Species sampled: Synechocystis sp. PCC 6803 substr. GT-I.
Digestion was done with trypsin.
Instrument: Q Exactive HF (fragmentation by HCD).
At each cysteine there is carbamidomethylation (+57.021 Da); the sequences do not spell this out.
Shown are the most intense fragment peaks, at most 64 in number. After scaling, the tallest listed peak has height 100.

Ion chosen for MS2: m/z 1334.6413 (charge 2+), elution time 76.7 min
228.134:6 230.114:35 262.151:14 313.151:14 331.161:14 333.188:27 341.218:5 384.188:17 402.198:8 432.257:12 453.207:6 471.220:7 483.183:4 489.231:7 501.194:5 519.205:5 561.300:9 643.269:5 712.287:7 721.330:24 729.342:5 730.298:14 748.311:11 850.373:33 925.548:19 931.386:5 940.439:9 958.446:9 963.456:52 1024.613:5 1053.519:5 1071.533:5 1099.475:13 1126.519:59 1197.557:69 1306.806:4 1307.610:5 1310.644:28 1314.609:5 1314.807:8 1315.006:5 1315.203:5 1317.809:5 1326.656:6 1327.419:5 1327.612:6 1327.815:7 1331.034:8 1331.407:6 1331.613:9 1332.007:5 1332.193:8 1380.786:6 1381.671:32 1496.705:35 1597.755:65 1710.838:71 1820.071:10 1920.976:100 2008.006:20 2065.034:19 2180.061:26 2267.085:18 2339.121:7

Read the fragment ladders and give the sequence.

In neutral form, the 2+ precursor at m/z 1334.6413 has a mass of 2667.268 Da.

y series, C-terminal residue first, counted from water plus a proton (19.018):
y2 262.151: +243.133 = possibly D + K, or R + S (order not shown)
y3 333.188: +71.037 = A
y4 432.257: +99.069 = V
y5 561.300: +129.043 = E
y6 721.330: +160.030 = C(+57.02)
y7 850.373: +129.043 = E
y8 963.456: +113.083 = L/I
y9 1126.519: +163.063 = Y
y10 1197.557: +71.038 = A
y11 1310.644: +113.087 = L/I
y12 1381.671: +71.027 = A
y13 1496.705: +115.034 = D
y14 1597.755: +101.050 = T
y15 1710.838: +113.083 = L/I
y17 1920.976: +210.138 = possibly L/I + P (order not shown)
y18 2008.006: +87.030 = S
y19 2065.034: +57.028 = G
y20 2180.061: +115.027 = tentatively D
y21 2267.085: +87.024 = S
The last y ion falls 401.19 short of MH+, which corresponds to a stretch of undetermined residues

The b ions, taken from the N-terminus, build up from a proton (1.007):
b2 230.114: +229.107 = possibly Q + T (order not shown)
b3 331.161: +101.047 = T
b4 402.198: +71.037 = A
b5 489.231: +87.033 = S
b 748.311: +259.080 = possibly C(+57.02) + V, or M + Q (order not shown)
b 958.446: +210.135 = possibly L/I + P (order not shown)
b 1071.533: +113.087 = L/I

Sequence with mass gaps: <229.107>TAS<115.027>GS<210.135>LTDALAYLECEVA<243.133>. Any L could be I.

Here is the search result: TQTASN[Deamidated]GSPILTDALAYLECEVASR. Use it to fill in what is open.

The gap of 229.107 is TQ, calculated 229.106.
The gap of 115.027 is N[Deamidated], calculated 115.027.
The gap of 210.135 is PI, calculated 210.137.
The gap of 243.133 is SR, calculated 243.133.
Peptide mass: 2667.270 Da (calculated).

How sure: 99%
Labelled peaks: 1920.976 (y_17) | 1710.838 (y_15) | 1197.557 (y_10) | 1597.755 (y_14) | 1126.519 (y_9) | 963.456 (y_8) | 1496.705 (y_13) | 230.114 (b_2) | 850.373 (y_7) | 1381.671 (y_12) | 1310.644 (y_11) | 333.188 (y_3) | 2180.061 (y_20) | 721.330 (y_6) | 2008.006 (y_18) | 2065.034 (y_19) | 2267.085 (y_21) | 384.188 (b_4-H2O) | 313.151 (b_3-H2O) | 331.161 (b_3) | 730.298 (b_8-H2O) | 262.151 (y_2) | 432.257 (y_4) | 748.311 (b_8) | 561.300 (y_5) | 958.446 (b_10) | 940.439 (b_10-H2O) | 402.198 (b_4) | 471.220 (b_5-H2O) | 489.231 (b_5) | 643.269 (b_7-H2O) | 1053.519 (b_11-H2O) | 1071.533 (b_11)